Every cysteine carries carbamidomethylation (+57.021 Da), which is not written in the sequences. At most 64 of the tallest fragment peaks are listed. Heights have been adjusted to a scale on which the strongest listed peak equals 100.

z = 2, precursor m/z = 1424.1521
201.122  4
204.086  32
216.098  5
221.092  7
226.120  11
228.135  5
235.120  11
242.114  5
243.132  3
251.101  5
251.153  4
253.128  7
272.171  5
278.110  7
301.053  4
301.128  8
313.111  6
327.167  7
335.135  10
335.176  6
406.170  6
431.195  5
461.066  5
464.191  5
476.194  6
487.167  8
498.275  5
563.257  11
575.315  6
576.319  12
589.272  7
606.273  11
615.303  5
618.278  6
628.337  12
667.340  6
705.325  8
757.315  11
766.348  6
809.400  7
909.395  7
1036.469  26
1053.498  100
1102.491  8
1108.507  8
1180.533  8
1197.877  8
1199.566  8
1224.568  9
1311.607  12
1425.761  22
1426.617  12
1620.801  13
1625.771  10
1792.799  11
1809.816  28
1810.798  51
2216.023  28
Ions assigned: 606.273: y(5); 1053.498: y(9); 1809.816: y(15); 221.092: b(2) +GY; 1036.469: y(9)-NH3; 1792.799: y(15)-NH3; 327.167: internal PQT; 335.135: internal NYG; 406.170: internal NYGA; 464.191: internal WNY; 563.257: internal PNHVD; 757.315: internal PQTWED
Ranking:
* GYIWNYGALPQTWEDPNHVDENTK (60%)
Precursor neutral mass: 2846.290 Da

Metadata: Biological source: Schistosoma mansoni. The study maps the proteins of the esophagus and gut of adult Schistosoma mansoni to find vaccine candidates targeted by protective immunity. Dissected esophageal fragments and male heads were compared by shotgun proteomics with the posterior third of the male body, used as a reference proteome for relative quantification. Proteins were cut into peptides with trypsin.